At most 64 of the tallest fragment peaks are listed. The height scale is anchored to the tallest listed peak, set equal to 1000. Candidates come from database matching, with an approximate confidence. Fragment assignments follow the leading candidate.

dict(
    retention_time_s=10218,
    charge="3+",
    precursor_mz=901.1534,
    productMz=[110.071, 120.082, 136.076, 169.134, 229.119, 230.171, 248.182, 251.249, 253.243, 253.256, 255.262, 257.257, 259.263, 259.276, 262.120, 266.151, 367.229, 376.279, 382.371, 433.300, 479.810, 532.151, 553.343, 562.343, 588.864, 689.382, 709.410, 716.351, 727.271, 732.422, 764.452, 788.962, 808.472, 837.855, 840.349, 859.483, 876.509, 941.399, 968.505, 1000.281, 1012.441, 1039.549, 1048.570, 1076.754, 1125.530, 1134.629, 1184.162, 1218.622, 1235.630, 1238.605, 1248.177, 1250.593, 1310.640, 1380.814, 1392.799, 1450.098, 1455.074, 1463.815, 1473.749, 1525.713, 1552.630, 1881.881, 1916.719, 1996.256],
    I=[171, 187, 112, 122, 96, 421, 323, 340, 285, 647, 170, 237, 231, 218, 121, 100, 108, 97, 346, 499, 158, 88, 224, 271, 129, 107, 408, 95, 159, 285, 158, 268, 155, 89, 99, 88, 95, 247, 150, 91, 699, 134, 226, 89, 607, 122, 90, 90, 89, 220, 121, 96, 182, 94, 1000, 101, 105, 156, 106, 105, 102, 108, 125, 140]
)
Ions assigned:
| m/z | ion |
|---|---|
| 120.082 | imm. F |
| 230.171 | tag ion |
| 479.810 | b5++ |
| 553.343 | b6++ |
| 588.864 | b7++ |
| 727.271 | y5 |
| 732.422 | b10++ |
| 788.962 | b11++ |
| 840.349 | y6 |
| 941.399 | y7 |
| 1012.441 | y8 |
| 1125.530 | y9 |
| 1238.605 | y10 |
| 1392.799 | b9 |
| 1463.815 | b10 |
| 1525.713 | y13 |
Sequence: [+229.1629]-TK[+229.1629]GNVFATDAILATLMC[+57.0215]C[+57.0215]TR
Reliability: high
Mods: a TMT 6/10/11-plex tag on the N-terminus, a TMT 6/10/11-plex tag on K2, carbamidomethylation on C17 and carbamidomethylation on C18
Calculated mass: 2700.4167 Da
Precursor error: +8.0 ppm
Explained intensity: 38%
Cleavages seen: 10 of 19
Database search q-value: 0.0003
Protein match: Eukaryotic translation initiation factor 3 subunit D (MGAL_10B036759, A0A8B6EC57)
Residues: 244-263
Species: Mytilus galloprovincialis
Stretches of unproven order: T1-V5, T8-D9, M16-R20

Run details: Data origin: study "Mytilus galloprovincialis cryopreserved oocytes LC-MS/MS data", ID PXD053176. organism=Mytilus galloprovincialis. The sample: material: oocytes; multiplexed conditions: seawater control, DMSO 1.5 M, ethylene glycol 1.5 M, each cryoprotectant with flash freezing or monitored slow freezing; fraction: 8. The sample was digested using trypsin. The instrument was LTQ Orbitrap Elite.